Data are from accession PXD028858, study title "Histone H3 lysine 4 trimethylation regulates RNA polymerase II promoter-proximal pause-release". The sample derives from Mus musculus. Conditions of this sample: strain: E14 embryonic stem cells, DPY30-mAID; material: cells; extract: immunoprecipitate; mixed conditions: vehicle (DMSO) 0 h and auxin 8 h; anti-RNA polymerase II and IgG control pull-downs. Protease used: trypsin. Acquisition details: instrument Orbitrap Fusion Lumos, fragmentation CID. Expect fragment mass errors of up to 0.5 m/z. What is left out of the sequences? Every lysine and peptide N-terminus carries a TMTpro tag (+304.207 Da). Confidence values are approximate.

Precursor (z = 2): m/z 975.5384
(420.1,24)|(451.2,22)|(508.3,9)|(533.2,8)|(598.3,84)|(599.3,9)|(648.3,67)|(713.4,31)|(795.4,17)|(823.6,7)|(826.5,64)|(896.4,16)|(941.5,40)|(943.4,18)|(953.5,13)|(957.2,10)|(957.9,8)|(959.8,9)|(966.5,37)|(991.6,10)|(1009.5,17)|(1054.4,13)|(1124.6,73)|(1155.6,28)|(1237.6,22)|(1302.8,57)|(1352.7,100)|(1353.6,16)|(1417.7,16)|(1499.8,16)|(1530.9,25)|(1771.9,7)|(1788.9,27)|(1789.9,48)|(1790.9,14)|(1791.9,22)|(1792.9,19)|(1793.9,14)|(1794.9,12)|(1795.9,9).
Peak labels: {"b1": 420.1, "y1": 451.2, "b2": 533.2, "y2": 598.3, "y2 iso1": 599.3, "b3": 648.3, "y3": 713.4, "b4": 795.4, "y4": 826.5, "b5": 896.4, "y5": 941.5, "parent-18^2+": 966.5, "b6-18": 991.6, "b6": 1009.5, "y6": 1054.4, "b7": 1124.6, "y7": 1155.6, "b8": 1237.6, "y8": 1302.8, "b9": 1352.7, "b9 iso1": 1353.6, "y9": 1417.7, "b10": 1499.8, "y10": 1530.9}
Sequence: DLDFTIDLDFK (99%)
PTMs: only the fixed ones; Theoretical neutral mass: 1949.0643 Da; Error: -1.0 ppm; Share of listed intensity explained: 77%; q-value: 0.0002; From protein: Protein arginine N-methyltransferase 1 (Prmt1, Q9JIF0); Organism: Mus musculus; Order not fixed by the main ion series: none